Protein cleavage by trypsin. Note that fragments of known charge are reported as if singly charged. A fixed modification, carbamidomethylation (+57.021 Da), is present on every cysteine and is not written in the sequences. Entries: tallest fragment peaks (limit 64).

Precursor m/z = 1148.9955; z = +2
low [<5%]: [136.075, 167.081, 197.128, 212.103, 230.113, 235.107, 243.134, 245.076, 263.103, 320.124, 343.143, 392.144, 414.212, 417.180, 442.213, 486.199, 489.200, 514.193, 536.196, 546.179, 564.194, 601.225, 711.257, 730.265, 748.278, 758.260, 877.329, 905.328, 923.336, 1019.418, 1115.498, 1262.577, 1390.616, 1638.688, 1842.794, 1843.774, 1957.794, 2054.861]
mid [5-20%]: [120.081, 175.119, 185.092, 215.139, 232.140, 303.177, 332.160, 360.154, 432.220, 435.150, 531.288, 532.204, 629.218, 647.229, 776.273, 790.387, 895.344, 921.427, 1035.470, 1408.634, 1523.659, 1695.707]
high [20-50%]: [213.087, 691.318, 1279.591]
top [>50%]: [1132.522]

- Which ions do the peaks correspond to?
  1132.522 -> y10, 213.087 -> int(PD), 1279.591 -> y11, 691.318 -> y6, 532.204 -> int(PDFGD), 303.177 -> y3, 215.139 -> a2, 647.229 -> int(PDFGDD), 1695.707 -> y15, 1408.634 -> y12, 790.387 -> y7, 360.154 -> int(PDF), 432.220 -> y4, 1523.659 -> y13, 921.427 -> y8, 1035.470 -> y9, 120.081 -> immonium F, 232.140 -> y2, 435.150 -> int(DFGD), 531.288 -> y5, 175.119 -> y1, 185.092 -> int(PD-28), 1638.688 -> y14, 2054.861 -> y18, 1115.498 -> y10-17, 1390.616 -> y12-18, 243.134 -> b2, 417.180 -> int(PDFG), 489.200 -> int(DEFP), 320.124 -> int(DFG), 343.143 -> int(PNM), 212.103 -> int(PN), 1957.794 -> y17, 245.076 -> int(DE), 414.212 -> y4-18, 442.213 -> int(PNMV), 263.103 -> int(DF), 235.107 -> int(DF-28), 1019.418 -> y18-17^2, 392.144 -> int(DEF)

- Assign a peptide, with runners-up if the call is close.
  #1 EIPDFGDDEFPNMVCVEAGR: firm, 99%

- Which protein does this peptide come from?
  glucose-6-phosphate 1-epimerase (LOC118272090, A0A9R0D8N2, Spodoptera frugiperda), residues 236 to 255; number of other genes with the same peptide: 2.

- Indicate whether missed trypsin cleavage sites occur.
  Zero missed sites.

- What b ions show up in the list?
  b2.